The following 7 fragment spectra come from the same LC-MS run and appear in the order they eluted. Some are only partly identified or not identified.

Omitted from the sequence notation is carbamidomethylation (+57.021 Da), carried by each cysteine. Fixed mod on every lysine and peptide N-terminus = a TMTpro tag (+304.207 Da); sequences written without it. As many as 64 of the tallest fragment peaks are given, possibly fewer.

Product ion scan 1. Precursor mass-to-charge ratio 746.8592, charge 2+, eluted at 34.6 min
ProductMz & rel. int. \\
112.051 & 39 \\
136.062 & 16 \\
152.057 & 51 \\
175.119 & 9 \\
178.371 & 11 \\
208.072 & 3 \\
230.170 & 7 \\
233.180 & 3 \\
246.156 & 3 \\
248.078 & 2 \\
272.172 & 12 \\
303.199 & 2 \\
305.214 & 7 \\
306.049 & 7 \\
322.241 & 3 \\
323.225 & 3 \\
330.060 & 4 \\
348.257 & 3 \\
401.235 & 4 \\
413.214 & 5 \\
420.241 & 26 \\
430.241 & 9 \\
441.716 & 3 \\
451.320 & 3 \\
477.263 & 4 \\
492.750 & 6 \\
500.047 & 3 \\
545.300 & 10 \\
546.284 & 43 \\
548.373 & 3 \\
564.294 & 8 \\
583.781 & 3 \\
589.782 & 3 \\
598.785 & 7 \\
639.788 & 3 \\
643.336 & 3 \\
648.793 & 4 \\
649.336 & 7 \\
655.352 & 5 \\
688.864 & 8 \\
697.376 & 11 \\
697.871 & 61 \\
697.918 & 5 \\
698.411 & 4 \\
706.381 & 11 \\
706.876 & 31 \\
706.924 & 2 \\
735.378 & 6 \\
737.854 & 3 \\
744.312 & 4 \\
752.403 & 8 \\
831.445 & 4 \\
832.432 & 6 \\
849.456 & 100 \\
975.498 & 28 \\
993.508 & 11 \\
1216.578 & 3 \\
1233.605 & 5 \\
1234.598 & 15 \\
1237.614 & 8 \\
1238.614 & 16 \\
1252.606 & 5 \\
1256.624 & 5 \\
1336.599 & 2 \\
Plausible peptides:
1. DSELHPS(ph)PAR	favoured, 70%
2. DS(ph)ELHPSPAR	outside chance, 20%
Too few site-determining ions to place the modification firmly.
Ion assignments for the leading candidate: {"y1": 175.119, "y2": 246.156, "cleaved tag": 305.214, "b1": 420.241, "precursor-H3PO4++": 697.871, "precursor-H2O++": 737.854, "y6": 744.312, "y9-H3PO4": 975.498}

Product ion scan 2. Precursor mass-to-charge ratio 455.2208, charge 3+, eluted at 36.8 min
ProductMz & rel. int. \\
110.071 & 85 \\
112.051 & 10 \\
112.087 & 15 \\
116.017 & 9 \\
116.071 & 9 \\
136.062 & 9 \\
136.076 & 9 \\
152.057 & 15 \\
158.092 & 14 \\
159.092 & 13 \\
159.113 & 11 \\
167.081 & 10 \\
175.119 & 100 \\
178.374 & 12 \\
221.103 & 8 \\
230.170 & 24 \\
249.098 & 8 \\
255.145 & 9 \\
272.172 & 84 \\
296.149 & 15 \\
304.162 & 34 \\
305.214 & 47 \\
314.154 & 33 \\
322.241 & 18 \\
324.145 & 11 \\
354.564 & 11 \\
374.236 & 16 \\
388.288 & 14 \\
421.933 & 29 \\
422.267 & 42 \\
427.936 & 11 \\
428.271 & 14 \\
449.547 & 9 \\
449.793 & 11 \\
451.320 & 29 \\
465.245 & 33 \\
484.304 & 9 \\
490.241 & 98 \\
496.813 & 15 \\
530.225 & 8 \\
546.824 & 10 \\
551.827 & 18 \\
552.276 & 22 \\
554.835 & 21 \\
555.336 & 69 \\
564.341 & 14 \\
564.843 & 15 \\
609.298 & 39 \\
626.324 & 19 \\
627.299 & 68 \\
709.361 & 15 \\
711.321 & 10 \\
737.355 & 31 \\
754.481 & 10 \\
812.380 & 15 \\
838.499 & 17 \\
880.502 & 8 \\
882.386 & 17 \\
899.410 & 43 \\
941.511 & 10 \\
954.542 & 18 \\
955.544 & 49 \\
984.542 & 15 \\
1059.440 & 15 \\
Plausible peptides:
1. CSGQHWER	secure, 99%
Elemental formula: C51[13C]7H87N17[15N]2O17S; Cleavages seen: 7 of 7; Stretches of unproven order: none
Ion assignments: {"H immonium": 110.071, "R-NH3 immonium": 112.087, "y1-NH3": 158.092, "W immonium": 159.092, "y1": 175.119, "internal-HW-CO": 296.149, "y2": 304.162, "cleaved tag": 305.214, "y4++": 314.154, "internal-HW": 324.145, "precursor-NH3+++": 449.547, "b1": 465.245, "y3": 490.241, "b2": 552.276, "b3": 609.298, "y4": 627.299, "a4": 709.361, "b4": 737.355, "y6": 812.380, "y7-NH3": 882.386, "y7": 899.410}

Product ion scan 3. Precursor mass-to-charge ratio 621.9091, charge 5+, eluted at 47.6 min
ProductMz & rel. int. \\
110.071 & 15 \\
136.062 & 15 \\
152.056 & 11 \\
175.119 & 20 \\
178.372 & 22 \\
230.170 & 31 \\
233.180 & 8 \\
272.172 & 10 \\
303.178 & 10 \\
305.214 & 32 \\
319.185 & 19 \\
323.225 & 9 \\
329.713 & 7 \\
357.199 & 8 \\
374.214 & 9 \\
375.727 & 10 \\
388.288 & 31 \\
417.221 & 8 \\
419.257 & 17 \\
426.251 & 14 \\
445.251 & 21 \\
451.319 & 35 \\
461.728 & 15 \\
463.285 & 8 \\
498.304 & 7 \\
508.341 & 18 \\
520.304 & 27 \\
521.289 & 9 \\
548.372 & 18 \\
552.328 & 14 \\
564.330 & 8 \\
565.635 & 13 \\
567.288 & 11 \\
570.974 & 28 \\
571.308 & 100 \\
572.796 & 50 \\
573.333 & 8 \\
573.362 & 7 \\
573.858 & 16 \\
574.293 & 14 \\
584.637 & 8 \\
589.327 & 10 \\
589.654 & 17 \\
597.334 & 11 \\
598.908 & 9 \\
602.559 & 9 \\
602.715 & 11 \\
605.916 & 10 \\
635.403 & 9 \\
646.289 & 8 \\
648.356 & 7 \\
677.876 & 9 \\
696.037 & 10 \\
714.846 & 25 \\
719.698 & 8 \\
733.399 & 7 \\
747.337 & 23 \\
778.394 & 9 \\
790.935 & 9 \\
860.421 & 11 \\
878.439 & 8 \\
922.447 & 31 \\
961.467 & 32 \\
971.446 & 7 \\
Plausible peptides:
1. ASGPEACRPES(ph)PQKPGGHEAAGAR	probable, 90%
Elemental formula: C114[13C]14H208N37[15N]4O44PS; Cleavages seen: 10 of 23; Stretches of unproven order: A1-S2, P4-R8, P9-Q13, P15-H18, G22-A23
Ion assignments: {"H immonium": 110.071, "y1": 175.119, "y3": 303.178, "cleaved tag": 305.214, "y4": 374.214, "y5": 445.251, "y10++": 461.728, "b2": 463.285, "b3": 520.304, "b8++": 567.288, "y6": 574.293, "y11++": 677.876, "b11-H3PO4++": 714.846, "y12-NH3++": 733.399, "y10": 922.447}

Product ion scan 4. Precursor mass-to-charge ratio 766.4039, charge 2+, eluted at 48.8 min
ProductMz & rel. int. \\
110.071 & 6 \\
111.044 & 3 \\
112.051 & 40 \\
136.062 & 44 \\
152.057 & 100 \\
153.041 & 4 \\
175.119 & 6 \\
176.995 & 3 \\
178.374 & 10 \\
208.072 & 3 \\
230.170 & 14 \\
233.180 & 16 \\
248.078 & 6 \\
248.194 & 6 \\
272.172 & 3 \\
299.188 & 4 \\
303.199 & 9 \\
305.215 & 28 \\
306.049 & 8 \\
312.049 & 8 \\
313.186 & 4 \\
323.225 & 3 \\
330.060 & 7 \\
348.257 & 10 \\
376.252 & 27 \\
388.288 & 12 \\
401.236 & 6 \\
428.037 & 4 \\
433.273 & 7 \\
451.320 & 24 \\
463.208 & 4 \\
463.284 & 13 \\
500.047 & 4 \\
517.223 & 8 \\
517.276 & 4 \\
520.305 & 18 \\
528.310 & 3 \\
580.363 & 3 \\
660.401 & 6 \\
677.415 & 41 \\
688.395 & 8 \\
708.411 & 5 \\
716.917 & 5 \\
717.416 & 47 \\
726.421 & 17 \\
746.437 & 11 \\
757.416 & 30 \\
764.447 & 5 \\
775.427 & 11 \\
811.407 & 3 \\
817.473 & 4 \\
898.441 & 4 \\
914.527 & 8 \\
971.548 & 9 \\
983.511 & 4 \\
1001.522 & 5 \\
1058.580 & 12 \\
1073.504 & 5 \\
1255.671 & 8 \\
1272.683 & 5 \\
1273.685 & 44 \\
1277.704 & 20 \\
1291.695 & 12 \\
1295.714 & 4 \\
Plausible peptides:
1. ASGPAS(ph)PEK	secure, 99%
Elemental formula: C51[13C]14H109N12[15N]4O23P; Cleavages seen: 7 of 8; Stretches of unproven order: P4-A5
Ion assignments: {"cleaved tag": 305.215, "a1": 348.257, "b1": 376.252, "y1": 451.320, "b2": 463.284, "b3": 520.305, "y2": 580.363, "a5": 660.401, "y3": 677.415, "b5": 688.395, "precursor-H3PO4++": 717.416, "y4-H3PO4": 746.437, "b6-H3PO4": 757.416, "y5-H3PO4": 817.473, "y6-H3PO4": 914.527, "y7-H3PO4": 971.548, "b8-H3PO4": 983.511, "y8-H3PO4": 1058.580}

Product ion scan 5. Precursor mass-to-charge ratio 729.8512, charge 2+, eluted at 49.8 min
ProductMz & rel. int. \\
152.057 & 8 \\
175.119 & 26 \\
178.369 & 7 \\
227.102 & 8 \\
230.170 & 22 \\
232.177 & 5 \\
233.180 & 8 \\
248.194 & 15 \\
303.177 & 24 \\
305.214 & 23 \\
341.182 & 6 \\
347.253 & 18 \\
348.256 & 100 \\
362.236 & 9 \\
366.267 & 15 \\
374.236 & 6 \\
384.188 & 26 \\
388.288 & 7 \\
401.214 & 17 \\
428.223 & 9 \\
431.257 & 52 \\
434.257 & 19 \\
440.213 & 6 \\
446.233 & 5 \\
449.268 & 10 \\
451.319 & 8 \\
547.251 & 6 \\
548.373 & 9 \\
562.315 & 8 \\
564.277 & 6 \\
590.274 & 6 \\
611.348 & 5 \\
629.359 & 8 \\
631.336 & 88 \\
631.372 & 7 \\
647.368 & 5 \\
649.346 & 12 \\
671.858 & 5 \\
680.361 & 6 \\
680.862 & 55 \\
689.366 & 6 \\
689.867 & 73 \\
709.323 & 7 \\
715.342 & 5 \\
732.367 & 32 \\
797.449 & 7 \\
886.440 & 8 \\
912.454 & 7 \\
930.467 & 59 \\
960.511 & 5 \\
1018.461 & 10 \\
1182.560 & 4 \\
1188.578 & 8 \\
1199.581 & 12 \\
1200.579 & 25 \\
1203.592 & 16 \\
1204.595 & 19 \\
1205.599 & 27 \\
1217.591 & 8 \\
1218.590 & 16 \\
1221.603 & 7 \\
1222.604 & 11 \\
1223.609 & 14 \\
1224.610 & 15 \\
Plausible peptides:
1. GS(ph)PTPAYPER	secure, 99%
Elemental formula: C55[13C]7H97N14[15N]2O22P; Cleavages seen: 6 of 9; Stretches of unproven order: P3-T4, P5-A6, P8-E9
Ion assignments: {"y1": 175.119, "cleaved tag": 305.214, "b1": 362.236, "y3-NH3": 384.188, "y3": 401.214, "b2-H3PO4": 431.257, "y4-NH3": 547.251, "y4": 564.277, "b4-H3PO4": 629.359, "precursor-H3PO4++": 680.862, "b4-H2O": 709.323, "y6-NH3": 715.342, "y6": 732.367, "b6-H3PO4": 797.449, "y8-H2O": 912.454, "y8": 930.467, "b7-H3PO4": 960.511}

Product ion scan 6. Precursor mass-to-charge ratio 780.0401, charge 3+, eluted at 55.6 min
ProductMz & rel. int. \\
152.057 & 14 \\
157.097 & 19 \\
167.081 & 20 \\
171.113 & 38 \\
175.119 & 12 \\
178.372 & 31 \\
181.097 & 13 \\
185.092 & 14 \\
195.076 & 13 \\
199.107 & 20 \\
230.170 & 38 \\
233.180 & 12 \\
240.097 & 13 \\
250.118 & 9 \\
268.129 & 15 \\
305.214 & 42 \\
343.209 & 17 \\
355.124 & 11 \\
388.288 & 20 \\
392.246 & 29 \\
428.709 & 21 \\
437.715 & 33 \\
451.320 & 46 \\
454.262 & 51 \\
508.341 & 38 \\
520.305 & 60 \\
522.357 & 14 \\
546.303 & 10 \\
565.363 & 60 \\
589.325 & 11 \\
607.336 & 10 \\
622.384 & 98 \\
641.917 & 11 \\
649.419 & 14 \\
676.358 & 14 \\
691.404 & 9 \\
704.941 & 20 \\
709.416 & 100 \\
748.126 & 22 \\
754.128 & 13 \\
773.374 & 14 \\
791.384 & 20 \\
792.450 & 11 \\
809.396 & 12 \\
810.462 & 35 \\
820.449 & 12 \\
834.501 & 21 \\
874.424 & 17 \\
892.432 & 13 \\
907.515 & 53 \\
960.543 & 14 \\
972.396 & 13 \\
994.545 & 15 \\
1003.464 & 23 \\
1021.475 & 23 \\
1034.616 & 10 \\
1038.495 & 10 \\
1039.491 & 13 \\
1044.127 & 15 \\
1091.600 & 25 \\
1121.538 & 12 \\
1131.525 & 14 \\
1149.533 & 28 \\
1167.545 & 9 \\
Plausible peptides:
1. SQSSDT(ph)EQPSPTSGGGK	uncertain, 60%
2. SQSS(ph)DTEQPSPTSGGGK	outside chance, 35%
Too few site-determining ions to place the modification firmly.
Ion assignments for the leading candidate: {"internal-PS-CO": 157.097, "internal-PS-H2O": 167.081, "internal-PT-CO": 171.113, "internal-PT-H2O": 181.097, "internal-PS": 185.092, "internal-PT": 199.107, "cleaved tag": 305.214, "b1": 392.246, "y1": 451.320, "y7++": 454.262, "y2": 508.341, "b2": 520.305, "y9++": 546.303, "y3": 565.363, "b3-H2O": 589.325, "b3": 607.336, "y4": 622.384, "b4-H2O": 676.358, "y5-H2O": 691.404, "y5": 709.416, "b5-H2O": 791.384, "y6-H2O": 792.450, "b5": 809.396, "y6": 810.462, "b6-H3PO4": 892.432, "y7": 907.515, "b6-H2O": 972.396, "y8": 994.545, "b7-H3PO4": 1021.475, "y9": 1091.600, "b8-H3PO4": 1149.533}

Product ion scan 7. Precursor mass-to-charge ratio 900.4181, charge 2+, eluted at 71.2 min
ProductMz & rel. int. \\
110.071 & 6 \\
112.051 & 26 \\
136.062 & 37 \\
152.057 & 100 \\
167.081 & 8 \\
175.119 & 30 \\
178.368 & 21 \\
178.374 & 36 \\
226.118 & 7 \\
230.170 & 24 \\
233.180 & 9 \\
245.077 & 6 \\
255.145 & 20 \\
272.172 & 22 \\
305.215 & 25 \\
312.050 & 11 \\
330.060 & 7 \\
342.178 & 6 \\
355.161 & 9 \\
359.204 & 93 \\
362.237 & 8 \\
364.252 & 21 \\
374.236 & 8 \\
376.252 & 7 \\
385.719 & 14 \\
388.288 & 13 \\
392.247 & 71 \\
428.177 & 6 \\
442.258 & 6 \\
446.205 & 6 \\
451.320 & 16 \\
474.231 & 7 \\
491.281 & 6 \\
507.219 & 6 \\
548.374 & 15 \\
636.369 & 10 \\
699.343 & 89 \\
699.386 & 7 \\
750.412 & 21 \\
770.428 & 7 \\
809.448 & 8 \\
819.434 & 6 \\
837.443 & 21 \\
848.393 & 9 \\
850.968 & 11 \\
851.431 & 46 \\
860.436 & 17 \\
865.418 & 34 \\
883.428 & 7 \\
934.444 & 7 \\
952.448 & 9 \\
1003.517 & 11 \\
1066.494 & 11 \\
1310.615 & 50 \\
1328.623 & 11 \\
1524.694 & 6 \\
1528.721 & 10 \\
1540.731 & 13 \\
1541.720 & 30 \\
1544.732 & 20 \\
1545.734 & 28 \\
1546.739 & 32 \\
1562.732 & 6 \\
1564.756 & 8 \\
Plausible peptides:
1. SPFNSPS(ph)PQDSPR	probable, 90%
2. SPFNS(ph)PSPQDSPR	outside chance, 10%
Too few site-determining ions to place the modification firmly.
Elemental formula: C68[13C]7H116N19[15N]2O28P; Cleavages seen: 9 of 12; Stretches of unproven order: P2-F3, P6-S7, P8-Q9
Ion assignments for the leading candidate: {"y1": 175.119, "internal-PQ": 226.118, "y2-NH3": 255.145, "y2": 272.172, "cleaved tag": 305.215, "y3-NH3": 342.178, "y3": 359.204, "a1": 364.252, "b1": 392.247, "internal-PQDS": 428.177, "internal-PFNS": 446.205, "y4": 474.231, "b3": 636.369, "y6": 699.343, "b4": 750.412, "a5": 809.448, "b5-H2O": 819.434, "b5": 837.443, "precursor-H3PO4++": 851.431, "y8-H3PO4": 865.418, "y9-H3PO4": 952.448, "b7-H3PO4": 1003.517, "y10-H3PO4": 1066.494, "y12-H3PO4": 1310.615}

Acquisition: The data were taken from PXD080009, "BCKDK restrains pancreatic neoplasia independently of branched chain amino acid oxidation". The sample is from Mus musculus. Mouse pancreas tissue from a KRAS G12D PanIN model was analysed to study the role of BCKDK and BCKDH complex loss in pancreatic neoplasia. Phosphopeptides were enriched and quantified with TMT 16-plex labelling. Pancreas ground under liquid nitrogen, lysed with SDC, S-trap tryptic digestion, TMTpro 16-plex labelling, Fe-NTA phosphopeptide enrichment, nanoLC Orbitrap Fusion Lumos with FAIMS, DDA hrMS2. The sample: material: pancreas tissue; extract: phosphopeptide enrichment (Fe-NTA). The peptides come from proteins digested with trypsin. Instrument: Orbitrap Fusion Lumos, HCD.